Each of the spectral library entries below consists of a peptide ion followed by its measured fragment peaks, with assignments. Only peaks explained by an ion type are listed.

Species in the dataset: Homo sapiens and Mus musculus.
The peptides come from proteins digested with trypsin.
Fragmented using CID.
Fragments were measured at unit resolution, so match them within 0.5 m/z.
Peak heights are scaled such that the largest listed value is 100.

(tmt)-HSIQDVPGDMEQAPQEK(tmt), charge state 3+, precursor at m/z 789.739
365.6  16.3% [y4^2], 376.1  7.4% [y1]
377.3  1.5% [y1 isotope], 401.2  2.9% [y5^2]
405.6  5.8% [b5^2], 505.3  5.3% [y2]
719.8  15.7% [b11^2], 730.1  99.0% [y4 or y11^2]
779.3  6.6% [y12^2], 801.3  9.2% [y5]
802.2  1.3% [y5 isotope], 819.5  100.0% [b13^2]
909.4  36.0% [b6], 910.5  15.9% [b6 isotope]
1058.4  2.6% [y7], 1178.4  2.4% [b9]
1179.5  1.7% [b9 isotope]
Estimated confidence: 99%